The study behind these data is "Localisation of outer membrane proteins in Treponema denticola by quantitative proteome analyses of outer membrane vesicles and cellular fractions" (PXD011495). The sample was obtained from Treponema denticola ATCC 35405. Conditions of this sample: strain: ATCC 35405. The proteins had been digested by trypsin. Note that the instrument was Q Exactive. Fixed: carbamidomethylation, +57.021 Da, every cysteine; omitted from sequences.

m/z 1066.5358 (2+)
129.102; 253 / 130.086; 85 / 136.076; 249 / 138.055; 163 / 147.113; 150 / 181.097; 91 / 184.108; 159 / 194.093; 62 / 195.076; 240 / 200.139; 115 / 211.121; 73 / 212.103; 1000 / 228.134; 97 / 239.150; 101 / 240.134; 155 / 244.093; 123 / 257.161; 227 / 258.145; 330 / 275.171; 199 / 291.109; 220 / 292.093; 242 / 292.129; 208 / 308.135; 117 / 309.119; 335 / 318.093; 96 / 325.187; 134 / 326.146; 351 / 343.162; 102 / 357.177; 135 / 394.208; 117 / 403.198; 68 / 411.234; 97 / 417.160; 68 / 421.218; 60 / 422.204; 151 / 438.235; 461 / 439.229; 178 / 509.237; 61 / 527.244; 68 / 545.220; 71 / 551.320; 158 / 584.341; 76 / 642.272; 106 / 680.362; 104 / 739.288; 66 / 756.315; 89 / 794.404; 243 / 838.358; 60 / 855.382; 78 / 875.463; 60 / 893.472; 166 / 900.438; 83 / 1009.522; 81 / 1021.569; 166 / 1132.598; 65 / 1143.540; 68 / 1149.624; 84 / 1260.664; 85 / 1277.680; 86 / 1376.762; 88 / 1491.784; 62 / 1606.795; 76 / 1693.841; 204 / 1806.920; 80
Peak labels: {"147.113": "y1", "275.171": "y2", "438.235": "y3", "551.320": "y4", "680.362": "y5", "794.404": "y6", "893.472": "y7", "1021.569": "y8", "1149.624": "y9", "1277.680": "y10", "1376.762": "y11", "1491.784": "y12", "1606.795": "y13", "1693.841": "y14", "1806.920": "y15", "1009.522": "y17 2+", "212.103": "b2", "326.146": "b3", "439.229": "b4", "756.315": "b7", "855.382": "b8", "129.102": "y1-H2O", "130.086": "y1-NH3", "257.161": "y2-H2O", "258.145": "y2-NH3", "875.463": "y7-H2O", "1132.598": "y9-NH3", "1260.664": "y10-NH3", "194.093": "b2-H2O", "195.076": "b2-NH3", "308.135": "b3-H2O", "309.119": "b3-NH3", "421.218": "b4-H2O", "422.204": "b4-NH3", "509.237": "b5-NH3", "739.288": "b7-NH3", "838.358": "b8-NH3", "184.108": "a2", "411.234": "a4", "200.139": "internal-NL-CO", "228.134": "internal-NL", "244.093": "internal-NE", "292.129": "internal-YQ", "318.093": "internal-SDD", "325.187": "internal-PNL", "343.162": "internal-DVQ", "357.177": "internal-NEI", "417.160": "internal-SDDV", "527.244": "internal-PNLSD", "642.272": "internal-PNLSDD", "136.076": "imm. Y"}
Peptide: NPNLSDDVQQKVNEIYQK
Confidence in the match: 99%
Calculated monoisotopic mass: 2131.0546 Da
Intensity explained: 84%
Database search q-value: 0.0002
Protein: Membrane lipoprotein TmpC, putative (TDE_1950, Q73LB5)
Species: Treponema denticola
Order not fixed by the main ion series: none